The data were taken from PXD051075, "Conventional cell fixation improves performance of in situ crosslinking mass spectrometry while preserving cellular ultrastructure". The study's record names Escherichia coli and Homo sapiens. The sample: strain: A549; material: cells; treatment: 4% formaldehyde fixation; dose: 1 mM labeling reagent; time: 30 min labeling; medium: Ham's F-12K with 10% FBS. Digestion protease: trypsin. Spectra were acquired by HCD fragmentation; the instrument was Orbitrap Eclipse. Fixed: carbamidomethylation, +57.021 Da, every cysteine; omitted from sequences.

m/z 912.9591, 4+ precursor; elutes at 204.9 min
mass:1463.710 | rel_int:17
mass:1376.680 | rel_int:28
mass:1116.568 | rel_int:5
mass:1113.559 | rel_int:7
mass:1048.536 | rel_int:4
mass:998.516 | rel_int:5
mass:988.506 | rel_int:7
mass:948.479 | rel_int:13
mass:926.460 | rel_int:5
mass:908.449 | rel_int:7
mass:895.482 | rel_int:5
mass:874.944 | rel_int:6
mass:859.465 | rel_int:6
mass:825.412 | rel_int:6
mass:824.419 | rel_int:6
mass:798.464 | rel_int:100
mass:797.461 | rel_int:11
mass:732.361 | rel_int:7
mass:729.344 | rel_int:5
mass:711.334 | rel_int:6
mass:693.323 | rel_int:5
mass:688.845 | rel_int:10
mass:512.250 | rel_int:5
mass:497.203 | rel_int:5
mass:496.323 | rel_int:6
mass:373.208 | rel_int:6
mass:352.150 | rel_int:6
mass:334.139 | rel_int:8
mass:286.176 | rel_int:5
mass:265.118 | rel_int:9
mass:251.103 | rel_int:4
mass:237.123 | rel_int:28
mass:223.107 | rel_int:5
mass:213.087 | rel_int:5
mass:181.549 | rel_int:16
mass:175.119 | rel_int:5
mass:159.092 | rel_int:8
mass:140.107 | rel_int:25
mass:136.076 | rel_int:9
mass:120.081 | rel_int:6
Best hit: TYSYLTPDLWK(prop)ETVFTK(prop)SPYQEFTDHLVK
Est. probability: 40%
Observed mass: 3647.807 Da
Identified fragments:
496.323: y4
859.465: y7
988.506: y8
1116.568: y9
1376.680: y11
688.845: y11²⁺
1463.710: y12
732.361: y12²⁺
824.419: y13²⁺
874.944: y14²⁺
948.479: y15²⁺
1048.536: y17²⁺
265.118: b2
352.150: b3
729.344: b6
334.139: b3-H2O
497.203: b4-H2O
711.334: b6-H2O
237.123: a2
908.449: parent-H2O⁴⁺
213.087: int. PD
223.107: int. YS-CO
251.103: int. YS
286.176: int. TK(prop)
373.208: int. TK(prop)S
512.250: int. PDLW
825.412: int. PDLWK(prop)E
120.081: Imm-F
136.076: Imm-Y
159.092: Imm-W